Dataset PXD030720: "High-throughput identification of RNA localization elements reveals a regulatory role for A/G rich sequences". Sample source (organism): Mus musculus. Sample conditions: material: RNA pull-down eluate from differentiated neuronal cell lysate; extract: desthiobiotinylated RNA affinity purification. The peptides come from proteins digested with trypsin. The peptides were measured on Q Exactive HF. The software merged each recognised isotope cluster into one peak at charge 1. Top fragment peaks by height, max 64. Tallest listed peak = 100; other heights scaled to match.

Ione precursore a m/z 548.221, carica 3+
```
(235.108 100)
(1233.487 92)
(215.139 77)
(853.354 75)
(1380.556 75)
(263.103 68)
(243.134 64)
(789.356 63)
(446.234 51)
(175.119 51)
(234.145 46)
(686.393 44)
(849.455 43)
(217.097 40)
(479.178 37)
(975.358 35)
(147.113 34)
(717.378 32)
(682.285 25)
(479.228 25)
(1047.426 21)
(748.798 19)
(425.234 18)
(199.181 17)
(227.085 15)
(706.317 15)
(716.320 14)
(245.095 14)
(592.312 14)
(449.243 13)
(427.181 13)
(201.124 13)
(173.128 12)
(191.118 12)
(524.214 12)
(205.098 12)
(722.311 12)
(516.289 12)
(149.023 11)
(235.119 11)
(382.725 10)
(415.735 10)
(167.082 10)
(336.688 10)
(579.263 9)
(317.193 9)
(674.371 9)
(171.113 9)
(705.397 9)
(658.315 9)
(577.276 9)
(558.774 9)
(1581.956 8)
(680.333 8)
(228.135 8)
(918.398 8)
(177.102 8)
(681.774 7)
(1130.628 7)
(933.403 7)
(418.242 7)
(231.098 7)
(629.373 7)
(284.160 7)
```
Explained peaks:
  235.108 a(2)
  1233.487 y(11)
  1380.556 y(12)
  263.103 b(2)
  234.145 y(2)
  147.113 y(1)
  1047.426 y(9)
  716.320 y(6)
  245.095 b(2)-H2O
  524.214 y(9) 2+
  579.263 y(5)
  681.774 y(12)-H2O 2+
Proposed sequence: FDFGEDSEHSEESK
Chance of being right: 99%
Alternative assignments: none
Modifications: none
Molecular formula: C69H95N17O30
Theoretical neutral mass: 1641.6431 Da
Matched intensity: 32%
Bonds covered: 7 of 13
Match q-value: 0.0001
Precursor neutral mass: 1641.641 Da